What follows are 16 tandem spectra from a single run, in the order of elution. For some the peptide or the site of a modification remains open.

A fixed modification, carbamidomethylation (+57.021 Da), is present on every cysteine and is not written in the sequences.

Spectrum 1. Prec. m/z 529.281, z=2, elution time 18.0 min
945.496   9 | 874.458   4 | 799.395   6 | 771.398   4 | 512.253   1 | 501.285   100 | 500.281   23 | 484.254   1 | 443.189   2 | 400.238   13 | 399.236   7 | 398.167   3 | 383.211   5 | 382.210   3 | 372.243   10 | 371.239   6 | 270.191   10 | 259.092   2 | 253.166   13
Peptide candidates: unidentified
Measured neutral mass: 1056.547 Da

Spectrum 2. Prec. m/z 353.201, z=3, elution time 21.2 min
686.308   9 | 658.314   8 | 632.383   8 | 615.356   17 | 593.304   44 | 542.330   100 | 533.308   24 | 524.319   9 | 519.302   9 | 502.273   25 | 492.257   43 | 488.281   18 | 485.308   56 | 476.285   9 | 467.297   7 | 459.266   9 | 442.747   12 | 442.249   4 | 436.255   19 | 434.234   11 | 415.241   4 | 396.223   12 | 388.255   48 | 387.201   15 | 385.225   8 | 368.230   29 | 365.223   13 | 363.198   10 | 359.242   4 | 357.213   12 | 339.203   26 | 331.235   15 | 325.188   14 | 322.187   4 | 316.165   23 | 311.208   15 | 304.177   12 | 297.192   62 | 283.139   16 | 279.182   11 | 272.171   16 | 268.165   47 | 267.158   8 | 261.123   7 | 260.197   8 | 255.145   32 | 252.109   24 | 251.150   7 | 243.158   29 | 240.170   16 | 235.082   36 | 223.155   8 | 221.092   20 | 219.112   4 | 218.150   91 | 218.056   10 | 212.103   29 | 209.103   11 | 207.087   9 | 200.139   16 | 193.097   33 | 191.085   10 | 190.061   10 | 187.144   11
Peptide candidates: {"GRDIRGLDR": "25%"}
Measured neutral mass: 1056.581 Da
Explained peaks: 365.223 [y6^2]; 385.225 [y3-18]; 442.249 [b4]

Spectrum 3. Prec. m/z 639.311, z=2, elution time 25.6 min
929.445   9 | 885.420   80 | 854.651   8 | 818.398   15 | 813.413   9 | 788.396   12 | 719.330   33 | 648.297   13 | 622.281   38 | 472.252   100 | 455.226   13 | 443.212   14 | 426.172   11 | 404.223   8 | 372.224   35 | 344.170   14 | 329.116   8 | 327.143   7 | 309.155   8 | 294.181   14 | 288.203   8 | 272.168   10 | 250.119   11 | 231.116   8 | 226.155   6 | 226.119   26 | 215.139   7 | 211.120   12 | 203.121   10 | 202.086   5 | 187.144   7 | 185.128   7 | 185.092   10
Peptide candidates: {"ALM[+15.9949]QVAEDASAR": "90%"}
Formula: C51H88N16O20S
Calculated mass: 1276.6082 Da
Measured neutral mass: 1276.607 Da
Explained peaks: 185.128 [b2]; 404.223 [y4]; 648.297 [y6]; 719.330 [y7]; 818.398 [y8]

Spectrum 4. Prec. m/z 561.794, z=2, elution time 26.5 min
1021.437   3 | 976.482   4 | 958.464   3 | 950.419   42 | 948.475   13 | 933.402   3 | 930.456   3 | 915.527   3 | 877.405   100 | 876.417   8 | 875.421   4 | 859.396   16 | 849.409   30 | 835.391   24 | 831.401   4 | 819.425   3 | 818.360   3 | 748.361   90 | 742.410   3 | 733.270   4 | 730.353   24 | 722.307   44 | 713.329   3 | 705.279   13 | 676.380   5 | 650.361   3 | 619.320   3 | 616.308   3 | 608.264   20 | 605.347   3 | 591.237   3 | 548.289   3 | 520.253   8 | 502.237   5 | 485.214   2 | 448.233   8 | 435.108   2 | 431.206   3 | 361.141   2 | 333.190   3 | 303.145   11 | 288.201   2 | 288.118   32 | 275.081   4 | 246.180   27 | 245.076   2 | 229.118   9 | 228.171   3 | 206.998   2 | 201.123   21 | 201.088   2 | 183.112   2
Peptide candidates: {"EAYRLDEVK": "80%"}
Measured neutral mass: 1121.573 Da
Explained peaks: 201.088 [b2]; 201.123 [int LD-28]; 228.171 [y2-18]; 229.118 [int LD]; 245.076 [int DE]; 246.180 [y2]; 502.237 [b4-18]; 520.253 [b4]; 616.308 [b5-17]; 730.353 [b6-18]; 742.410 [y6-17]; 748.361 [b6]; 849.409 [a7]; 859.396 [b7-18]; 877.405 [b7]; 948.475 [a8]; 958.464 [b8-18]; 976.482 [b8]
Apparently also in the isolation window: TADINCCLR (2+, m/z 561.76): 288.118 [b3]; 288.201 [y2]; 448.233 [y3]; 608.264 [y4]; 722.307 [y5]; 835.391 [y6]; 950.419 [y7]

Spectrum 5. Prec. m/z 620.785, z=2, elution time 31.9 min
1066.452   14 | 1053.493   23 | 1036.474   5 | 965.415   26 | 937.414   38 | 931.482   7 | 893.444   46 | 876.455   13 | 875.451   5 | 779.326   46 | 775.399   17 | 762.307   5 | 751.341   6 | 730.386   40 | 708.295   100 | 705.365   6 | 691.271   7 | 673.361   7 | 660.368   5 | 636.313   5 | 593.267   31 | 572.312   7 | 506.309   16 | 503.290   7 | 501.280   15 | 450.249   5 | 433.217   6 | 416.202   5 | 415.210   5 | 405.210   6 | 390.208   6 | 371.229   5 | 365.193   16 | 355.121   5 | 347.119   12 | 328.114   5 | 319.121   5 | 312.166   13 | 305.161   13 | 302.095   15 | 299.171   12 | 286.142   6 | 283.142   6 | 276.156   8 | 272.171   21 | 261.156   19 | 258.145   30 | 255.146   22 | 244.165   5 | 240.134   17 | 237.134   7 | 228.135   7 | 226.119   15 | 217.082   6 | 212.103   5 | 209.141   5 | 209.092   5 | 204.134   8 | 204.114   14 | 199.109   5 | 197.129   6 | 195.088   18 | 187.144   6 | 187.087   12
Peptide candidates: {"RSSFDDAWEK": "75%"}
Measured neutral mass: 1239.555 Da
Explained peaks: 258.145 [y2-18]; 276.156 [y2]; 593.267 [b5]; 691.271 [b6-17]; 708.295 [b6]; 751.341 [a7]; 762.307 [b7-17]; 779.326 [b7]; 937.414 [a8]; 965.415 [b8]; 1066.452 [y9-18]

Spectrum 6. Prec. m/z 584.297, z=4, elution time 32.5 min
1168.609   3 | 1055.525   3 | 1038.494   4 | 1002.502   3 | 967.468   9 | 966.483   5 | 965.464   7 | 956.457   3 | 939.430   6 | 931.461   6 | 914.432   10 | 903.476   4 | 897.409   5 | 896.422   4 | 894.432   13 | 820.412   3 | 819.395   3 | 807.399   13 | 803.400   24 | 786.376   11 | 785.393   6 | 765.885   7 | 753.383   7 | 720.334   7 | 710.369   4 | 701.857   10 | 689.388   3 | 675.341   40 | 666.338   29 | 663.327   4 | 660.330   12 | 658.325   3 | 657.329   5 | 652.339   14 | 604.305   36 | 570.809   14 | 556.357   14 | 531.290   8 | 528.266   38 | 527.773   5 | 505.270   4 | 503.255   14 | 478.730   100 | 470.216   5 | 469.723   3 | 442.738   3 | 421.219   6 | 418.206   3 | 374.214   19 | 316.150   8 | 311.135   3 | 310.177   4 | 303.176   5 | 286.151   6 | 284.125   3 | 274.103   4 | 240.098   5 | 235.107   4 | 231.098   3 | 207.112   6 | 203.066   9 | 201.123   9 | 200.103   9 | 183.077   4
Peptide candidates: no reliable match
Measured neutral mass: 2333.159 Da

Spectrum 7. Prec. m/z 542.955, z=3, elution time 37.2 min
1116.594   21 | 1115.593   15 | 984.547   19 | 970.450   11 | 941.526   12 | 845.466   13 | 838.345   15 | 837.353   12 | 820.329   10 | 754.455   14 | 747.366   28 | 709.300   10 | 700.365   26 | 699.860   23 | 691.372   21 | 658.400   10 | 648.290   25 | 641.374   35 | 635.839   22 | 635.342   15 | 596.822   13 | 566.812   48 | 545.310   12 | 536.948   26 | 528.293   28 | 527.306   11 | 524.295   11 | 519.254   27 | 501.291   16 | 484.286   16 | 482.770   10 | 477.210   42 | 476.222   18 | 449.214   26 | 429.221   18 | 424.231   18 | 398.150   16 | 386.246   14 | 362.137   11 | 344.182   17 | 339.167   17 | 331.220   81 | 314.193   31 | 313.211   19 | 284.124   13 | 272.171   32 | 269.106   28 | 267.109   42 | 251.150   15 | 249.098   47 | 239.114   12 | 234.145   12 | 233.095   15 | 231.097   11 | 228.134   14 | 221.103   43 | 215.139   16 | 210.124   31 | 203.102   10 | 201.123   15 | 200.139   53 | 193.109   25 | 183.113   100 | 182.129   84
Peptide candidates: {"QVEHMTELLVDRR as its M+1 isotope": "90%"}
Formula: C68H116N22O22S
Calculated mass: 1624.8355 Da
Measured neutral mass: 1625.843 Da (M+1 peak)
Explained peaks: 200.139 [a2]; 203.102 [int TE-28]; 210.124 [b2-18]; 228.134 [b2]; 231.097 [int TE]; 233.095 [int MT]; 239.114 [int EH-28]; 249.098 [int EH-18]; 267.109 [int EH]; 269.106 [int HM]; 313.211 [y2-18]; 314.193 [y2-17]; 331.220 [y2]; 339.167 [b3-18]; 344.182 [int TEL]; 362.137 [int MTE]; 386.246 [y6^2]; 398.150 [int EHM]; 429.221 [y3-17]; 476.222 [b4-18]; 477.210 [b4-17]; 484.286 [int LVDR]; 501.291 [y8^2]; 527.306 [y4-18]; 528.293 [y4-17]; 536.948 [precursor-17^3]; 545.310 [y4]; 566.812 [y9^2]; 635.342 [y10^2]; 635.839 [y10^2 13C]; 641.374 [y5-17]; 658.400 [y5]; 699.860 [y11^2]; 700.365 [y11^2 13C]; 709.300 [b6-17]; 754.455 [y6-17]; 837.353 [b7-18]; 838.345 [b7-17]; 984.547 [y8-17]; 1115.593 [y9-17]; 1116.594 [y9-17 13C]

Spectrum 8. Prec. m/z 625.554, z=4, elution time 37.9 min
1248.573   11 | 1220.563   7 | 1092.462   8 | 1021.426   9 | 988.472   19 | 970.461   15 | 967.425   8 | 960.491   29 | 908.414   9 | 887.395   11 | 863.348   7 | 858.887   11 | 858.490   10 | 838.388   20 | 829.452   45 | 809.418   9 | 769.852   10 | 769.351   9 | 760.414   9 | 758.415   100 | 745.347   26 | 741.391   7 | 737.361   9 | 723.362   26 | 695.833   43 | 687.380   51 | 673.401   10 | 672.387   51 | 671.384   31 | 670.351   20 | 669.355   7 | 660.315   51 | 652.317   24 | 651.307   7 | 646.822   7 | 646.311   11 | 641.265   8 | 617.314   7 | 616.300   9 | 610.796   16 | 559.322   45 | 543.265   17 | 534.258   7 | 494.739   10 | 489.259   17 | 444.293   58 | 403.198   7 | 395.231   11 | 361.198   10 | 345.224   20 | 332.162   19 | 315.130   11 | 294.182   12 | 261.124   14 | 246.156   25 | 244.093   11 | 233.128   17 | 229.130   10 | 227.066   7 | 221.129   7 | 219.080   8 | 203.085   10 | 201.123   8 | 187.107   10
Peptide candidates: unidentified
Measured neutral mass: 2498.187 Da

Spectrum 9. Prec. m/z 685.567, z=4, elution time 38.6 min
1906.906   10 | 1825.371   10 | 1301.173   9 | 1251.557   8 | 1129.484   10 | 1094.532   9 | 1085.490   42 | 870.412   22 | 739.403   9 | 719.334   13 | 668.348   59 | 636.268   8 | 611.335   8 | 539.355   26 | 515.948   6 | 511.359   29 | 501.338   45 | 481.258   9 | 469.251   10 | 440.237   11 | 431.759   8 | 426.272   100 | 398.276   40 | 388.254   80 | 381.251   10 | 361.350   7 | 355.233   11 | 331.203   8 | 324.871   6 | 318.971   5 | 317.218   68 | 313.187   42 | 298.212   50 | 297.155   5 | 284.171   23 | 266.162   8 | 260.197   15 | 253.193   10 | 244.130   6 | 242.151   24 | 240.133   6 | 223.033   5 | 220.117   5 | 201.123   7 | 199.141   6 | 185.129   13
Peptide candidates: {"SALSQEAEHDADTSLVGSASDEVHQR": "60%"}
Measured neutral mass: 2738.239 Da
Explained peaks: 440.237 [y3]; 668.348 [y5]; 870.412 [y7]; 1085.490 [y10]

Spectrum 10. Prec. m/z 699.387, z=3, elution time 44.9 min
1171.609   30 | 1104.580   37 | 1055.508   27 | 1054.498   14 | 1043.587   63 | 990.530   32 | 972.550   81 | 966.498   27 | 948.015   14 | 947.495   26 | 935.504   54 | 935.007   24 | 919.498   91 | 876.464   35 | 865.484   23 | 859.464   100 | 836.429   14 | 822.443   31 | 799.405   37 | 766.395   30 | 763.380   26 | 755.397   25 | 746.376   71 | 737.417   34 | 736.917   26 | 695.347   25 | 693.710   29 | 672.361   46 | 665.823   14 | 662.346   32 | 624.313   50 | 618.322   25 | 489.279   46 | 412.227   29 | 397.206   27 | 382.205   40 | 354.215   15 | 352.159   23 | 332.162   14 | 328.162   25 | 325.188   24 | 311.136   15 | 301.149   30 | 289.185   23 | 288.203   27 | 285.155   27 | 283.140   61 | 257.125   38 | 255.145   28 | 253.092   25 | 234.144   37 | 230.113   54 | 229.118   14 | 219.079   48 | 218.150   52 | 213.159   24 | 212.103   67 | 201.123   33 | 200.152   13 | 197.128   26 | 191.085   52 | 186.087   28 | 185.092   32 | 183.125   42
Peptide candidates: none found
Measured neutral mass: 2095.139 Da

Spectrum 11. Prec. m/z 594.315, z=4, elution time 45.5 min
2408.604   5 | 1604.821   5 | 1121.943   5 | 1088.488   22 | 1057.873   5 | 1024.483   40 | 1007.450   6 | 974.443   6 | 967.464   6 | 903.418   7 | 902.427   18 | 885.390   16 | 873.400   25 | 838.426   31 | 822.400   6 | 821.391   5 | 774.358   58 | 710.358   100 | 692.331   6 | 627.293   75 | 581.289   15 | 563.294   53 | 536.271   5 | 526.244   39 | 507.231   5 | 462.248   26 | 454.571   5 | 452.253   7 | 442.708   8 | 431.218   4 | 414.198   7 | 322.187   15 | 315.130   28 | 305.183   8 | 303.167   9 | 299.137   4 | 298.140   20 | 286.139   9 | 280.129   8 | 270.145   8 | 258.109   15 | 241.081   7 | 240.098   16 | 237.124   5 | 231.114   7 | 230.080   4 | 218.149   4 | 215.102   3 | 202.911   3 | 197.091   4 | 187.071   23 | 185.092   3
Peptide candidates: no confident match
Measured neutral mass: 2373.231 Da
Seems to contain ions of: VGEQFTGM[+15.9949]FR (2+, m/z 594.28): 286.139 [b3]; 322.187 [y2]; 414.198 [b4]; 526.244 [y4]; 627.293 [y5]; 774.358 [y6]; 1088.488 [y9]

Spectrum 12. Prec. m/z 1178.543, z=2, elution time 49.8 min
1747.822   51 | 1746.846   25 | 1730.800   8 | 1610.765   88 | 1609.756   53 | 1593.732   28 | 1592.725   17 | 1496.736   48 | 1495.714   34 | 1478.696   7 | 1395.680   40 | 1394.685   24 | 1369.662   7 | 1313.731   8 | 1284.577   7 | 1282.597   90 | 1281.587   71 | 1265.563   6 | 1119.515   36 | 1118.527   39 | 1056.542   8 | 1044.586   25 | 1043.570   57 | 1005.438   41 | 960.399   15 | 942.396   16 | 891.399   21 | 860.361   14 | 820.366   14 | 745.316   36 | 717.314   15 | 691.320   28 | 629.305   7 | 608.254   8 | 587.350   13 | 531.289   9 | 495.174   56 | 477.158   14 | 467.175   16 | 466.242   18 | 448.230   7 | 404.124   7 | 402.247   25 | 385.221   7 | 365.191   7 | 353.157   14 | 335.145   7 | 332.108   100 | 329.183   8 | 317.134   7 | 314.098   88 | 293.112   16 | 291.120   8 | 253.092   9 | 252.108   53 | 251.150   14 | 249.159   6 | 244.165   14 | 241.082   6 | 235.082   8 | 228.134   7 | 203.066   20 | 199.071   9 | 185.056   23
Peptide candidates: no confident match
Measured neutral mass: 2355.071 Da

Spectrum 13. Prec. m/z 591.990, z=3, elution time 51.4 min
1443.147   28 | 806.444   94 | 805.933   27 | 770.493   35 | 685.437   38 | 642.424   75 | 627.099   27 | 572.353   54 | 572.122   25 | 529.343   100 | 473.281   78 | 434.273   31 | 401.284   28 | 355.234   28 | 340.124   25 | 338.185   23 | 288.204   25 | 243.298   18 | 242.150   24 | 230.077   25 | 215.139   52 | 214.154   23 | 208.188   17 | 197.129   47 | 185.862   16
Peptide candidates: {"YPDRIETEQLQLLR": "90%"}
Formula: C78H128N22O25
Calculated mass: 1772.9421 Da
Measured neutral mass: 1772.948 Da
Explained peaks: 288.204 [y2]; 355.234 [int LQL]; 401.284 [y3]; 529.343 [y4]; 642.424 [y5]; 770.493 [y6]; 805.933 [y13^2]

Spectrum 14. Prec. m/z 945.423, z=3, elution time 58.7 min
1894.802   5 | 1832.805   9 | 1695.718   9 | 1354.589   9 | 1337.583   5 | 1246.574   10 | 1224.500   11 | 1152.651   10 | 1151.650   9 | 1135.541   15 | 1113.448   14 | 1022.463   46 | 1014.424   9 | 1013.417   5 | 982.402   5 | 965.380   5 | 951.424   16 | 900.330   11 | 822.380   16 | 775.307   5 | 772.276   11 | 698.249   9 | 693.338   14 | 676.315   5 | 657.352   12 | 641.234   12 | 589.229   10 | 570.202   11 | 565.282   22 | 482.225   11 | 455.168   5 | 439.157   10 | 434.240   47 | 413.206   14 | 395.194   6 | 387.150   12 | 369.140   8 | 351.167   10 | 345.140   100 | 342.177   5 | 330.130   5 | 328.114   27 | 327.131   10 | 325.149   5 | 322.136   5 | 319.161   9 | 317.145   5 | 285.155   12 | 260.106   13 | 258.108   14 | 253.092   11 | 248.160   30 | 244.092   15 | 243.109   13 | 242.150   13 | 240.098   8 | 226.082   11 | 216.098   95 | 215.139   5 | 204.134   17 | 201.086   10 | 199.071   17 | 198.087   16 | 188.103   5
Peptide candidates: no reliable match
Measured neutral mass: 2833.247 Da
Seems to contain ions of: TNEIQNVAMHDGEMQIAEEQMWTK (3+, m/z 945.09): 216.098 [b2]; 248.160 [y2]; 345.140 [b3]; 434.240 [y3]; 565.282 [y4]; 693.338 [y5]; 822.380 [y6]; 951.424 [y7]; 1022.463 [y8]; 1135.541 [y9]; 1832.805 [y15]

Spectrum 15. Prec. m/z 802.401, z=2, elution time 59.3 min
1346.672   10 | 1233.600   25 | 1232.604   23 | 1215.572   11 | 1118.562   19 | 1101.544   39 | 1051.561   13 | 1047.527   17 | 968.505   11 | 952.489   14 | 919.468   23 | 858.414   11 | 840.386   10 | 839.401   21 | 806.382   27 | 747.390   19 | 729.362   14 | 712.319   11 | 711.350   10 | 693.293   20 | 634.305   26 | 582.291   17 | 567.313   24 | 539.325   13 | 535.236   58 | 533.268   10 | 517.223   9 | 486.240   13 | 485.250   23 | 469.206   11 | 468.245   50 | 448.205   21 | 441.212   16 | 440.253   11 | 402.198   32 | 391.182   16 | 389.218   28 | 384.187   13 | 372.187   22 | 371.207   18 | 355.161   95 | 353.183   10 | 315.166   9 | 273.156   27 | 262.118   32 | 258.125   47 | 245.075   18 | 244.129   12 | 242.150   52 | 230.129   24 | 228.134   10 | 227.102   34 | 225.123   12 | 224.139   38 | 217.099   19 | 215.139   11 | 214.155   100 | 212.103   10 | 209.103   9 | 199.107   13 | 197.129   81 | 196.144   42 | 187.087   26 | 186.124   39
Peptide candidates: none found
Measured neutral mass: 1602.787 Da

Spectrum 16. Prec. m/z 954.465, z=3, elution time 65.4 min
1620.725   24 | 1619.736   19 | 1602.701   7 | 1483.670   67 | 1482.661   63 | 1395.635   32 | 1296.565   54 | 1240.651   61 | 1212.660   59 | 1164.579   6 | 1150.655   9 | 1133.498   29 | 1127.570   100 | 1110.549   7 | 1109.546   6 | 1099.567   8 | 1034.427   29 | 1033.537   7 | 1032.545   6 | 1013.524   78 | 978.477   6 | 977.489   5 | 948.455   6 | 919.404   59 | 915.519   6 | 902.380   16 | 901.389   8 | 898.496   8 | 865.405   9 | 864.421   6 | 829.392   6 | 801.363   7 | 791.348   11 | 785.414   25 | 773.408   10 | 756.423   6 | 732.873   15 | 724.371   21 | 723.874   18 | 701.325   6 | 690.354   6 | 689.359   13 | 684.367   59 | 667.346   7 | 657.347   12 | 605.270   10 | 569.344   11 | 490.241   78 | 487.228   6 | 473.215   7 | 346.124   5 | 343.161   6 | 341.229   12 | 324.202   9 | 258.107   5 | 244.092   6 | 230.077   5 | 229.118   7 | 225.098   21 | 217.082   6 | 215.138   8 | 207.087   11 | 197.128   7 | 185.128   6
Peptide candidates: unassigned
Measured neutral mass: 2860.373 Da

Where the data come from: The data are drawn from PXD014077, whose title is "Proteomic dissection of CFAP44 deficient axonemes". The sample was obtained from Leishmania mexicana MHOM/GT/2001/U1103. Sample conditions: strain: MHOM/GT/2001/U1103 Cas9 T7; material: flagellar skeletons (axonemes) of promastigotes; genotype: parental (Cas9 T7); extract: detergent- and salt-insoluble flagellar skeleton fraction. The digest was prepared with trypsin. Recorded with HCD fragmentation (instrument: Q Exactive).